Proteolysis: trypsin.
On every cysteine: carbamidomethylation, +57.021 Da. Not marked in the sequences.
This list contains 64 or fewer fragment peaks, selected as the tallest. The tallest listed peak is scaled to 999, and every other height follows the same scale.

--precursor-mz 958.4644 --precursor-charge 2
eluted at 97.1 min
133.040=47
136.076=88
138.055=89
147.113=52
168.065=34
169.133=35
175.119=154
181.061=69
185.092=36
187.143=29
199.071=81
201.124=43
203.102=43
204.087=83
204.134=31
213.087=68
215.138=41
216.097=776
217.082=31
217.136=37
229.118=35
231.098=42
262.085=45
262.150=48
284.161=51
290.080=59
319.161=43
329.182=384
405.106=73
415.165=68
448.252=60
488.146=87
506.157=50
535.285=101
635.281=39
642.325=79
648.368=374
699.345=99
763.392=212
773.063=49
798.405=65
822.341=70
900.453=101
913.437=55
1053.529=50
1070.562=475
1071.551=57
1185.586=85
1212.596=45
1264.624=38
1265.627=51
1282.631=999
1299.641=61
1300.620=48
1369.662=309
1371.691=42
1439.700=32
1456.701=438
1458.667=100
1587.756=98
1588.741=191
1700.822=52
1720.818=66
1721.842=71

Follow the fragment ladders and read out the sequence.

In neutral form, the 2+ precursor at m/z 958.4644 has a mass of 1914.914 Da.

We read the y series from the C-terminus, starting from water plus a proton (19.018):
y1 175.119: +156.101 = R
y2 262.150: +87.031 = S
y4 448.252: +186.102 = tentatively S + V, order unknown
y5 535.285: +87.033 = S
y6 648.368: +113.083 = L/I
y7 763.392: +115.024 = D
y8 900.453: +137.061 = H
y10 1070.562: +170.109 = tentatively A + V, or G + L/I, order unknown
y11 1185.586: +115.024 = D
y12 1282.631: +97.045 = P
y13 1369.662: +87.031 = S
y14 1456.701: +87.039 = S
y15 1587.756: +131.055 = M
y16 1700.822: +113.066 = L/I
Gap between the last y ion and the whole peptide (MH+): 215.10 = tentatively N + T, or Q + S, order unknown

With a proton (1.007) as the starting point, the b ladder from the N-terminus reads:
b2 216.097: +215.090 = tentatively N + T, or Q + S, order unknown
b3 329.182: +113.085 = L/I

Putting the steps together: {215.090}LMSSPD{170.109}HDLS{186.102}SR. This is not a full sequence. Leu and Ile weigh the same, so both are written L.

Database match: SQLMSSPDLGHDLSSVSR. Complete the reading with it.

215.090 = SQ (calculated 215.091)
170.109 = LG (calculated 170.106)
186.102 = SV (calculated 186.100)
The peptide's calculated mass is 1914.911 Da.

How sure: almost certain
Labelled peaks:
175.119  y1+
185.092  int SP
199.071  b2-NH3+
201.124  int LS
213.087  int PD
216.097  b2+
229.118  int DL
262.150  y2+
329.182  b3+
448.252  y4+
535.285  y5+
635.281  int PDLGHD
648.368  y6+
763.392  y7+
900.453  y8+
1053.529  y10-NH3+
1070.562  y10+
1185.586  y11+
1264.624  y12-H2O+
1265.627  y12-NH3+
1282.631  y12+
1369.662  y13+
1456.701  y14+
1587.756  y15+
1700.822  y16+